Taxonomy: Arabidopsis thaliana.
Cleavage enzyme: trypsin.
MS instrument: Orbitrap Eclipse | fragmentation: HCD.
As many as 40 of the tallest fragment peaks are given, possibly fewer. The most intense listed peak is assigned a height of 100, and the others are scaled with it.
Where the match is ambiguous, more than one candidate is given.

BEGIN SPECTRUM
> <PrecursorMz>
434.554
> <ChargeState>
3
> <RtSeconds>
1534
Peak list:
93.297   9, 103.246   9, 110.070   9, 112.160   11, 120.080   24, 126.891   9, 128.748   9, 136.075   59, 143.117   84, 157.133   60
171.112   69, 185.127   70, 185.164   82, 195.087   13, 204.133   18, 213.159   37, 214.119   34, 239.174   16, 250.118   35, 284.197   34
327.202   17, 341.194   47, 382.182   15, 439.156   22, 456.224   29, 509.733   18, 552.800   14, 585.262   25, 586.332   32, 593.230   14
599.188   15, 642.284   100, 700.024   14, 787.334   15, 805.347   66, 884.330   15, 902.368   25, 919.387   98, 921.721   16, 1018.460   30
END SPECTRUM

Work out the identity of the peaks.
m/z 204.133: y2
m/z 341.194: y3
m/z 456.224: y4
m/z 585.262: y5
m/z 642.284: y6
m/z 805.347: y7
m/z 919.387: y8
m/z 1018.460: y9
m/z 509.733: y9 2+
m/z 171.112: b2
m/z 284.197: b3
m/z 787.334: y7-H2O
m/z 902.368: y8-NH3
m/z 143.117: a2
m/z 157.133: internal AL-CO
m/z 185.127: internal AL
m/z 185.164: internal LV-CO
m/z 195.087: internal HG
m/z 213.159: internal LV
m/z 214.119: internal VN
m/z 327.202: internal LVN
m/z 439.156: internal GEDH
m/z 110.070: Imm-H
m/z 136.075: Imm-Y

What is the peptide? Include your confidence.
VALVNYGEDHGK (near certain)